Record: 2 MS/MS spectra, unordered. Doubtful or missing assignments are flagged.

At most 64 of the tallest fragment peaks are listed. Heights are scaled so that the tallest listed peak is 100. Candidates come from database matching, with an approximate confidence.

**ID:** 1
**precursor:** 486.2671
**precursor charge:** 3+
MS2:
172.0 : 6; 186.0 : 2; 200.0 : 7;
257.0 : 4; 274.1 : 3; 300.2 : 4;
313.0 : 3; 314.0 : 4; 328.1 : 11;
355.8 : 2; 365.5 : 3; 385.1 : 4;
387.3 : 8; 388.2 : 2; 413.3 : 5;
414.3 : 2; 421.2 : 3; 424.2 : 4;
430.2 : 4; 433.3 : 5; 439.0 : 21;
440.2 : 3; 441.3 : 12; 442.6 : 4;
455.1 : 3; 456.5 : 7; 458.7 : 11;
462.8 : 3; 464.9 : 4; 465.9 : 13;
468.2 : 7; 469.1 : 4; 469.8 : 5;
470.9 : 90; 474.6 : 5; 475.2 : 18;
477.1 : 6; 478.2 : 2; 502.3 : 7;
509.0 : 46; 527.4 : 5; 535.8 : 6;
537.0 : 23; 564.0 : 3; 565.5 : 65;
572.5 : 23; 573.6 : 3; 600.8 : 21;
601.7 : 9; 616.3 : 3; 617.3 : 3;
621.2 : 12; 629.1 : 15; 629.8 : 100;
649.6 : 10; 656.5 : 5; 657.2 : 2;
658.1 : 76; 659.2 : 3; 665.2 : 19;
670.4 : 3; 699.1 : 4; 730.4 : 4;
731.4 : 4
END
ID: unidentified

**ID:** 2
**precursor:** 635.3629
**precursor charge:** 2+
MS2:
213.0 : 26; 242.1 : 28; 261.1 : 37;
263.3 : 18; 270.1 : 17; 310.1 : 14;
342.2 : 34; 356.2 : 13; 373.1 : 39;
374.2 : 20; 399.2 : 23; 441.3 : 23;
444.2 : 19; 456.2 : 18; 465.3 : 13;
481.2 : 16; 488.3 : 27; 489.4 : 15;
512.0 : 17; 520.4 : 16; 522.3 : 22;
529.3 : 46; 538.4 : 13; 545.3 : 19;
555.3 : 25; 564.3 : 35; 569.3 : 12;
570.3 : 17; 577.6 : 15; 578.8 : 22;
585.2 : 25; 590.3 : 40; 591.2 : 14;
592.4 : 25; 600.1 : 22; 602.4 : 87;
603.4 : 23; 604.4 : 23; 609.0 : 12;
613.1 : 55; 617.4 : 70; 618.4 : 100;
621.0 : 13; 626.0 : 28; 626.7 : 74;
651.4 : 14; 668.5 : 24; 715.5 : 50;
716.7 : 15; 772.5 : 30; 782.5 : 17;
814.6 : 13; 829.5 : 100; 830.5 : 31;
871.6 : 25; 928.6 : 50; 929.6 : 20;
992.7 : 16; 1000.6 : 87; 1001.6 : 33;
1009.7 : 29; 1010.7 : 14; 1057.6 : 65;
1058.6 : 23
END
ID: LVEVNLNNIKN (near certain)
Mass error: +1.9 ppm | Peptide ends: one end was not made by the enzyme
Marked peaks: 261.1: y2, 488.3: y4, 602.4: y5, 715.5: y6, 829.5: y7, 928.6: y8, 1057.6: y9, 529.3: y9^2, 342.2: b3, 441.3: b4, 555.3: b5, 668.5: b6, 782.5: b7, 1009.7: b9, 538.4: b5-NH3, 651.4: b6-NH3, 626.7: parent-H2O^2, 603.4: y5 iso1, 830.5: y7 iso1, 929.6: y8 iso1, 1010.7: b9 iso1, 1058.6: y9 iso1

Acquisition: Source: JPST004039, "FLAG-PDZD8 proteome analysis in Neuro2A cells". The specimen is from Mus musculus. The study identifies proteins that associate with PDZD8 in mouse Neuro2A cells. FLAG-PDZD8 complexes were immunopurified from cells stably expressing FLAG-PDZD8 or a control vector, separated by SDS-PAGE and analysed by shotgun proteomics, with proteins found in the control subtracted. Anti-FLAG immunoprecipitation from whole-cell extracts, SDS-PAGE with silver staining, shotgun LC-MS/MS on an LTQ Orbitrap. Recorded for this sample: strain: Neuro2A; material: cells; extract: anti-FLAG immunoprecipitate. The digestion used trypsin. Spectra were acquired on LTQ Orbitrap. Fragments were measured at unit resolution, so match them within 0.5 m/z.